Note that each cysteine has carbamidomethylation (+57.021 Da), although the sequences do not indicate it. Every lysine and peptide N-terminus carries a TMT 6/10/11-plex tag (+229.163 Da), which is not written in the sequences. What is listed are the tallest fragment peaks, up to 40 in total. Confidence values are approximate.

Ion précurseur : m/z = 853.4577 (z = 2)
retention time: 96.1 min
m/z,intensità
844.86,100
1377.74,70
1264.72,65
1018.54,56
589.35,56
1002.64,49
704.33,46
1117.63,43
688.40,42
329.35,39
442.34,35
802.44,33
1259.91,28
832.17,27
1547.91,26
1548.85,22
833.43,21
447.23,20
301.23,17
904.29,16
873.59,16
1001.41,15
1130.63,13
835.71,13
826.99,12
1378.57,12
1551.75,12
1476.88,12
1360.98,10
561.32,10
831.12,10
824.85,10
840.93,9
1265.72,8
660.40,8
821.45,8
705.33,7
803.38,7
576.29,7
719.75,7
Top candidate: VLFVNAEGAETNGR (confidence 0.99)
Modifications: only the fixed ones | Calculated mass: 1704.8998 Da | Share of listed intensity explained: 84% | Organism: Paratrimastix pyriformis | Measured neutral mass: 1704.901 Da
Peak assignments: {"301.23": "a1", "329.35": "b1", "442.34": "b2", "447.23": "y4", "561.32": "a3", "576.29": "y5", "589.35": "b3", "660.40": "a4", "688.40": "b4", "704.33": "y7", "705.33": "y7 iso1", "802.44": "b5", "803.38": "b5 iso1", "833.43": "y8", "844.86": "precursor-18^2", "873.59": "b6", "904.29": "y9", "1001.41": "y10-17", "1002.64": "b7", "1018.54": "y10", "1117.63": "y11", "1130.63": "b9", "1259.91": "b10", "1264.72": "y12", "1265.72": "y12 iso1", "1360.98": "b11", "1377.74": "y13", "1378.57": "y13 iso1"}

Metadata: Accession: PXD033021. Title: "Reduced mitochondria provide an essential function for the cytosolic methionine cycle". Sample species: Paratrimastix pyriformis. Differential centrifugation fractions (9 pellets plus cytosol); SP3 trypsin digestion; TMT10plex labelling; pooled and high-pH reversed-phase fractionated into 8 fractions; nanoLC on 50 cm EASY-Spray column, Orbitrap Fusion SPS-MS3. Sample conditions: material: cells; tmt channels: differential centrifugation subcellular fractions (LOPIT). For digestion, trypsin was used. Instrument and fragmentation method: Orbitrap Fusion, CID. Fragment masses are of low resolution, good to about 0.5 m/z.